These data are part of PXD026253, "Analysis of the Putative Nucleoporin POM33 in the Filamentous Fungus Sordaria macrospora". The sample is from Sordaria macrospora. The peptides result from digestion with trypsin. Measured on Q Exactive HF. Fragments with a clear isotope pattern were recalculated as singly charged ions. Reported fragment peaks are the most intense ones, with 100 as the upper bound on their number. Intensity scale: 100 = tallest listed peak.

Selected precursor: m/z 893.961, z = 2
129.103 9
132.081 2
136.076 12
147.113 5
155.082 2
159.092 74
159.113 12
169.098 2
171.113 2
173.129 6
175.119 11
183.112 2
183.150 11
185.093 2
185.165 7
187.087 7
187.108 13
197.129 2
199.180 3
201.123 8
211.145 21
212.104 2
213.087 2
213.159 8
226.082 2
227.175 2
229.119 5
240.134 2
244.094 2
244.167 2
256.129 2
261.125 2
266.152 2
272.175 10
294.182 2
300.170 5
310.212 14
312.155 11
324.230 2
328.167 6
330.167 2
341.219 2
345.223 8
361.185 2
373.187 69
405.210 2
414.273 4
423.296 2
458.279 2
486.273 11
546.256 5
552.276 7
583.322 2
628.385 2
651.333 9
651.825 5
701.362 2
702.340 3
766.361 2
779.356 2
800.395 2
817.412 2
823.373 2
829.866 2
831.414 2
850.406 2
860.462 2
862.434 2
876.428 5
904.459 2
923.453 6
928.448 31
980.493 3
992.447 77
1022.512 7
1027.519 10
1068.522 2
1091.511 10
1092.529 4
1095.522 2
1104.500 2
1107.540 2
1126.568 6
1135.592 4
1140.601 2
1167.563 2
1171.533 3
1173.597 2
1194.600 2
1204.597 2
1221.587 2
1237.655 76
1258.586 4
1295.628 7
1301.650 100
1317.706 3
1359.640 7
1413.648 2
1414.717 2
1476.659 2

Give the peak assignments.
y12: 1301.650
y9: 992.447
y12-CH4SO: 1237.655
Imm-W: 159.092
b3: 373.187
y9-CH4SO: 928.448
int LP: 211.145
int PIV: 310.212
b2: 187.108
a2: 159.113
b4: 486.273
y1: 175.119
int LP-CO: 183.150
y10: 1091.511
y10-CH4SO: 1027.519
int WL-CO: 272.175
y12 2+: 651.333
int IV: 213.159
int IV-CO: 185.165
int WL: 300.170
y10 2+: 546.256
int VP: 197.129
y11: 1204.597
y13: 1414.717
b5: 583.322
y7: 766.361
a4: 458.279
int LPI: 324.230
y11-CH4SO: 1140.601
b2-H2O: 169.098
int LPIV: 423.296

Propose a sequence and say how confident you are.
* SVWLPIVPEM[Oxidation]TASNAR (99%)